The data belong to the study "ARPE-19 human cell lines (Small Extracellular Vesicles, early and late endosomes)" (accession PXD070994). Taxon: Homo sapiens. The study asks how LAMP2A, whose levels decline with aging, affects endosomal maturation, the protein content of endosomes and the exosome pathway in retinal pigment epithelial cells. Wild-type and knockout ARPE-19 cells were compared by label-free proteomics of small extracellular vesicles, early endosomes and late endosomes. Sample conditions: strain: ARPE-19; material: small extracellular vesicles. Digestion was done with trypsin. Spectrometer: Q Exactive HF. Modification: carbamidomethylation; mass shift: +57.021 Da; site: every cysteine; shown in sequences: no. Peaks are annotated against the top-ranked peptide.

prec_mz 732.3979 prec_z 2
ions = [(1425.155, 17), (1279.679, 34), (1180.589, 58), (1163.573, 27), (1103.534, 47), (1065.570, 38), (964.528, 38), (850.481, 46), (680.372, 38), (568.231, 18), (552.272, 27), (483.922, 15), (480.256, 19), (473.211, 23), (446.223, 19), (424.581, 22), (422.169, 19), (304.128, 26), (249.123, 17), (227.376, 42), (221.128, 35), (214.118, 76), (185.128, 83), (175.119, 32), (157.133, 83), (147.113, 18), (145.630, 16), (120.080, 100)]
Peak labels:
y1	175.119
y4	480.256
y6	680.372
y8	850.481
y9	964.528
y10	1065.570
y11	1180.589
b2	185.128
y11-NH3	1163.573
a2	157.133
imm(F)	120.080
Putative IDs: {"AIVDTNGITVFGTR": "99%"}
Mass error: +2.2 ppm; Matched intensity: 55%; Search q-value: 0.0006; Protein's organism: Homo sapiens; Observed mass: 1462.781 Da